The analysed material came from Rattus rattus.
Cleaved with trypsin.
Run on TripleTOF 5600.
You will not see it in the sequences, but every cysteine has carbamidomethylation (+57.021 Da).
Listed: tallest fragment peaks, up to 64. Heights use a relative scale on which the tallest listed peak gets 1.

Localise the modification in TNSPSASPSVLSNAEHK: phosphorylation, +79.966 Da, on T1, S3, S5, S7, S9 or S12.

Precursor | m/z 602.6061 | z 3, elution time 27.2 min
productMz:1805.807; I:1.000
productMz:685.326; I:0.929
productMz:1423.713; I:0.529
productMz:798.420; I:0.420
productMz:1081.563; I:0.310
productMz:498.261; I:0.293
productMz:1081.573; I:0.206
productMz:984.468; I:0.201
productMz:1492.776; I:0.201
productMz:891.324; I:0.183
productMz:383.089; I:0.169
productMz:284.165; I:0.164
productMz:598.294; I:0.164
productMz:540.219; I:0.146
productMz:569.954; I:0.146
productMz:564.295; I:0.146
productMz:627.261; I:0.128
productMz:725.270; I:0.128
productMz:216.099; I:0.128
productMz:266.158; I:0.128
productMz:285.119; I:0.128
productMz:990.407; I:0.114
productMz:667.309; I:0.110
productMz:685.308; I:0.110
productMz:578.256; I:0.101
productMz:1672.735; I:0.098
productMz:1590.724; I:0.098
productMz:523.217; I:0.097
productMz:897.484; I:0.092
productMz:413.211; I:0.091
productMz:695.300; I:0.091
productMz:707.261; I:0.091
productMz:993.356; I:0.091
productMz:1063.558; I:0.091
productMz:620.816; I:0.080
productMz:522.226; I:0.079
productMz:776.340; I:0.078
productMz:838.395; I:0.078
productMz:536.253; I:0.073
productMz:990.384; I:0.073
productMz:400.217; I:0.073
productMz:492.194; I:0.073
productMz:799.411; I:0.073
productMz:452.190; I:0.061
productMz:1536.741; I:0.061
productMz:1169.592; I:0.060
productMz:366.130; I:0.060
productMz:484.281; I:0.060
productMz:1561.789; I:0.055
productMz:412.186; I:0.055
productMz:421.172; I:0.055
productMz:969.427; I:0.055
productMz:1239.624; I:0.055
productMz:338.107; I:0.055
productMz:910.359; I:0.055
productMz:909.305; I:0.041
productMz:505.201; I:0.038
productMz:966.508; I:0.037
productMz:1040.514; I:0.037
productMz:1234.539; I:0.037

For b_2 at 216.099 and y_15 at 1590.724, S3 gives a match and placement on T1 gives none. Ion evidence (b_3 at 383.089 and y_14 at 1423.713) fits S3, not S5. A fit to b_3 at 383.089, y_12 at 1239.624 and y_14 at 1423.713 is obtained with S3 and not with S7. The site is S3: TNS[+79.9663]PSASPSVLSNAEHK.

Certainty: 95%
Fragment matches: 216.099 is b_2; 285.119 is b_3-H3PO4; 383.089 is b_3; 413.211 is y_3; 452.190 is int(NAEH); 569.954 is precursor-H3PO4^3+; 598.294 is y_5; 667.309 is y_6-H2O; 685.326 is y_6; 798.420 is y_7; 891.324 is b_9-H2O; 897.484 is y_8; 966.508 is y_9-H2O; 990.384 is b_10-H2O; 1063.558 is y_10-H2O; 1081.563 is y_10; 1239.624 is y_12; 1423.713 is y_14; 1590.724 is y_15; 1805.807 is precursor